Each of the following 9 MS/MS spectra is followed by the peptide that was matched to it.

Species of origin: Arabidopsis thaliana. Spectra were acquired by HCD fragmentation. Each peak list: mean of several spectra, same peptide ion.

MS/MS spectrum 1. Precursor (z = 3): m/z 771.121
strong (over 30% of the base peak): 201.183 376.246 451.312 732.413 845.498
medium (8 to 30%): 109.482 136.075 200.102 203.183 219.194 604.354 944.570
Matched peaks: 451.312: y1 +K[iTRAQ8plex]; 376.246: b1 +[iTRAQ8plex]-A; 604.354: b3 +LD; 732.413: b5 +AG; 845.498: b6 +I; 944.570: b7 +V; 200.102: internal AQ
ID: [iTRAQ8plex]-ALDAGIVAQAALDVFTK[iTRAQ8plex]
Certainty: 90%
Other possibilities: n/a
Backbone bonds with an ion: 6 of 16
Protein: D-3-phosphoglycerate dehydrogenase 1, chloroplastic (PGDH1, O49485)
Location: 303-319

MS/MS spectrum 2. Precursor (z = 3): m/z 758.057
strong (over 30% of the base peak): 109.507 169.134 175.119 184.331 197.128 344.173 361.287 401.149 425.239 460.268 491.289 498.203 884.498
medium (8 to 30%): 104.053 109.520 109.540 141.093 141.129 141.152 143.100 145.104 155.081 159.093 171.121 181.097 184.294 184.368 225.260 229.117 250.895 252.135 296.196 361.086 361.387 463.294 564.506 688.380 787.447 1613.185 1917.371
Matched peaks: 175.119: y1 +R; 460.268: y3 +VW; 688.380: y5 +VE; 787.447: y6 +V; 884.498: y7 +P; 491.289: b1 +[iTRAQ8plex]-W; 344.173: y2-NH3; 463.294: a1; 252.135: internal PPG; 296.196: internal PVV; 401.149: internal PGMD; 425.239: internal PVVE; 498.203: internal PPGMD; 104.053: M immonium; 159.093: W immonium
ID: [iTRAQ8plex]-WPTAPPGMDMPVVEVWR
Certainty: 90%
Other possibilities: n/a
Backbone bonds with an ion: 6 of 16
Protein: Protein IN CHLOROPLAST ATPASE BIOGENESIS, chloroplastic (PAB, Q94JY0)
Location: 90-106

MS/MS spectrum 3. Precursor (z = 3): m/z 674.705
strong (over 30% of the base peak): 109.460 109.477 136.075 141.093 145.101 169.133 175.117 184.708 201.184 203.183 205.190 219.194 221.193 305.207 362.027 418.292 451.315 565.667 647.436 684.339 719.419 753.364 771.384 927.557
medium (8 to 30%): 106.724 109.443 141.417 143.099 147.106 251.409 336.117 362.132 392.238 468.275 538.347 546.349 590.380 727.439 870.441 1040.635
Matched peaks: 451.315: y1 +K[iTRAQ8plex]; 647.436: y3 +PV; 392.238: b1 +[iTRAQ8plex]-S; 684.339: b3 +YE; 771.384: b4 +S; 870.441: b5 +V; 753.364: b4-H2O; 336.117: internal YGD; 136.075: Y immonium; 305.207: cleaved tag
ID: [iTRAQ8plex]-SYESVYGDAVPVK[iTRAQ8plex]
Certainty: 99%
Other possibilities: n/a
Backbone bonds with an ion: 6 of 12
Protein: Proteasome subunit alpha type-3 (PAG1, O23715)
Location: 98-110

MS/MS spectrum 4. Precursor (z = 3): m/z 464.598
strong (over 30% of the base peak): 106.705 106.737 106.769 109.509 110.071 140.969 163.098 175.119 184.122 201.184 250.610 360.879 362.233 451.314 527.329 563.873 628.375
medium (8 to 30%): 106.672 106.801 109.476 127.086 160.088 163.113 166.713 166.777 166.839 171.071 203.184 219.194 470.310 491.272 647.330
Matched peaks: 175.119: y1 +R; 470.310: y4 +PVV; 527.329: y5 +G; 628.375: y6 +T; 362.233: b1 +[iTRAQ8plex]-G; 491.272: b2 +E; 647.330: b4-H2O
ID: [iTRAQ8plex]-GESSVTGPVVR
Certainty: 99%
Other possibilities: n/a
Backbone bonds with an ion: 6 of 10
Protein: Protein disulfide isomerase-like 1-1 (PDIL1-1, Q9XI01)
Location: 204-214

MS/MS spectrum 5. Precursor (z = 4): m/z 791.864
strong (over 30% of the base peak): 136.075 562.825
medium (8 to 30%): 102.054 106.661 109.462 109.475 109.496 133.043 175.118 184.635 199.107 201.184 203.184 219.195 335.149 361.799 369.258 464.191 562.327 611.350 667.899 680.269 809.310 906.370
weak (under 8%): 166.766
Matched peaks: 175.118: y1 +R; 335.149: y2 +C[Carbamidomethyl]; 464.191: y3 +E; 680.269: y5 +TD; 809.310: y6 +E; 906.370: y7 +P; 369.258: b1^2 +[iTRAQ8plex]-K[iTRAQ8plex]; 562.825: b6^2; 611.350: b7^2 +P; 667.899: b8^2 +L; 102.054: E immonium; 133.043: C(cam) immonium; 136.075: Y immonium
ID: [iTRAQ8plex]-K[iTRAQ8plex]AGGSDPLEEYC[Carbamidomethyl]NDNPETDEC[Carbamidomethyl]R
Certainty: 90%
Other possibilities: n/a
Backbone bonds with an ion: 10 of 21
Protein: Calvin cycle protein CP12-1, chloroplastic (CP12-1, O22914)
Location: 99-120

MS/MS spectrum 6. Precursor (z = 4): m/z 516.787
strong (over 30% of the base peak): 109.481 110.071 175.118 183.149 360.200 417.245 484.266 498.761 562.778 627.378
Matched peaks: 175.118: y1 +R; 417.245: y3 +LE; 627.378: y5 +PI; 360.200: b3^2 +[iTRAQ8plex]-REE; 562.778: b6^2 +FEE
ID: [iTRAQ8plex]-REEFEEISIPILER
Certainty: 90%
Other possibilities: n/a
Backbone bonds with an ion: 5 of 13

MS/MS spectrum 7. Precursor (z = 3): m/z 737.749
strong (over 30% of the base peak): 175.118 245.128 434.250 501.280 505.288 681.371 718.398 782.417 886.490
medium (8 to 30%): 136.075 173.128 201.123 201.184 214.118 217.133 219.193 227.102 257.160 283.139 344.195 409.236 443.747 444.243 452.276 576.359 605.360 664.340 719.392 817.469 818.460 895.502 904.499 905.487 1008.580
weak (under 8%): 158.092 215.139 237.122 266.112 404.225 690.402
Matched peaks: 175.118: y1 +R; 681.371: y5; 782.417: y6 +T; 895.502: y7 +L; 1008.580: y8 +L; 434.250: b1 +[iTRAQ8plex]-E; 505.288: b2 +A; 718.398: b4 +VN; 817.469: b5 +V; 904.499: b6 +S; 158.092: y1-NH3; 257.160: y2-NH3; 404.225: y3-NH3; 501.280: y4-NH3; 664.340: y5-NH3; 886.490: b6-H2O; 576.359: a3; 690.402: a4; 173.128: internal SL-CO; 201.123: internal SL; 214.118: internal VN; 215.139: internal LT; 217.133: internal PF-CO; 245.128: internal PF; 344.195: internal PFV; 136.075: Y immonium; 719.392: b4+i; 818.460: b5+i
ID: [iTRAQ8plex]-EAVNVSLAN[Deamidated]LLTYPFVR
Certainty: 99%
Other possibilities: n/a
Backbone bonds with an ion: 10 of 16

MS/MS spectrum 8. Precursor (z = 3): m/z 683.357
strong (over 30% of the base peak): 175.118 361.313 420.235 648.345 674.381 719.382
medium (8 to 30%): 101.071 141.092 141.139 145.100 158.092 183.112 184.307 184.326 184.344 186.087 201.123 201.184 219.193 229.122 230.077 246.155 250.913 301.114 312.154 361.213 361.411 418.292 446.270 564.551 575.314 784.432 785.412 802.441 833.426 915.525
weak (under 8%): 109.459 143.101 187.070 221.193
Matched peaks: 175.118: y1 +R; 246.155: y2 +A; 446.270: y4 +SL; 575.314: y5 +E; 674.381: y6 +V; 802.441: y7 +Q; 915.525: y8 +L; 420.235: b1 +[iTRAQ8plex]-D; 648.345: b3 +ID; 719.382: b4 +A; 833.426: b5 +N; 158.092: y1-NH3; 784.432: y7-H2O; 785.412: y7-NH3; 183.112: internal SL-H2O; 186.087: internal AN; 187.070: internal DA; 201.123: internal SL; 230.077: internal ND; 301.114: internal DAN; 101.071: Q immonium
ID: [iTRAQ8plex]-DIDANANDLQVESLAR
Certainty: 99%
Other possibilities: n/a
Backbone bonds with an ion: 11 of 15
Protein: Cysteine proteinase inhibitor 1 (CYS1, Q945Q1)
Location: 15-30

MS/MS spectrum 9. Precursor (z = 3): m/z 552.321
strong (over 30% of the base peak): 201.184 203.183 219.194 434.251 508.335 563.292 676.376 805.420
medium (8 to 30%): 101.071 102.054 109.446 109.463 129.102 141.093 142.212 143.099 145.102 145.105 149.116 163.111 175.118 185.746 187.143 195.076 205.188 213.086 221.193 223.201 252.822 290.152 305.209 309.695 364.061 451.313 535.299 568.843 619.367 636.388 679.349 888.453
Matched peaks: 451.313: y1 +K[iTRAQ8plex]; 508.335: y2 +G; 636.388: y3 +Q; 434.251: b1 +[iTRAQ8plex]-E; 563.292: b2 +E; 676.376: b3 +L; 805.420: b4 +E; 619.367: y3-NH3; 888.453: b5-H2O; 535.299: a2; 101.071: Q immonium; 102.054: E immonium; 305.209: cleaved tag
ID: [iTRAQ8plex]-EELETLQGK[iTRAQ8plex]
Certainty: 99%
Other possibilities: n/a
Backbone bonds with an ion: 7 of 8
Protein: Lipoxygenase 2, chloroplastic (LOX2, P38418)
Location: 218-226